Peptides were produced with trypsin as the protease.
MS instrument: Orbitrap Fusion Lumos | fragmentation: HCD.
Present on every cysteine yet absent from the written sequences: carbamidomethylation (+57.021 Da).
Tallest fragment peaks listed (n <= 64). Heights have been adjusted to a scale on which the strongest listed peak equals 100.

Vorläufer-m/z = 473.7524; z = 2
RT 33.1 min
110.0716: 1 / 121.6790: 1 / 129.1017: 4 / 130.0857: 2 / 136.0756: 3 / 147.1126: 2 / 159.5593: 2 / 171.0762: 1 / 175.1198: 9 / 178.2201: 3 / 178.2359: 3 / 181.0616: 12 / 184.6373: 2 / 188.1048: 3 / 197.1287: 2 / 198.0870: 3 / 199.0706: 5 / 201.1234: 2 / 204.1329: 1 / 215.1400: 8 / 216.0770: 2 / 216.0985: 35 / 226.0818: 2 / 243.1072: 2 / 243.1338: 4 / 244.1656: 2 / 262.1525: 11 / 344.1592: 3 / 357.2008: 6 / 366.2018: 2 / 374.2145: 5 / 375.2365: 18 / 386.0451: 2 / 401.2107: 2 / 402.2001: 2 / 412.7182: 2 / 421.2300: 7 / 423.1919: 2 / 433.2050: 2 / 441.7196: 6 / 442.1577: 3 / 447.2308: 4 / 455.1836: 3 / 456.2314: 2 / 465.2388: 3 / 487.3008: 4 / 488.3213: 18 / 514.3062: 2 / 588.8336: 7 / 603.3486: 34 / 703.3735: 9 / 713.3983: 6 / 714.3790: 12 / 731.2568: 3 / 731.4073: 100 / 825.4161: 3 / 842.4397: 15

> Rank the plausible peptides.
SQQDILSR
Chance of being right: 99%

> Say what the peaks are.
[(175.1198, "y(1)"), (188.1048, "a(2)"), (198.0870, "b(2)-H2O"), (199.0706, "b(2)-NH3"), (201.1234, "LS internal"), (216.0985, "b(2)"), (262.1525, "y(2)"), (344.1592, "b(3)"), (357.2008, "y(6)-H2O++"), (375.2365, "y(3)"), (421.2300, "y(7)-H2O++"), (442.1577, "b(4)-NH3"), (465.2388, "parent-NH3++"), (488.3213, "y(4)"), (603.3486, "y(5)"), (713.3983, "y(6)-H2O"), (714.3790, "y(6)-NH3"), (731.4073, "y(6)"), (842.4397, "y(7)-NH3")]

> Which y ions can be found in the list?
y1, y2, y3, y4, y5 and y6.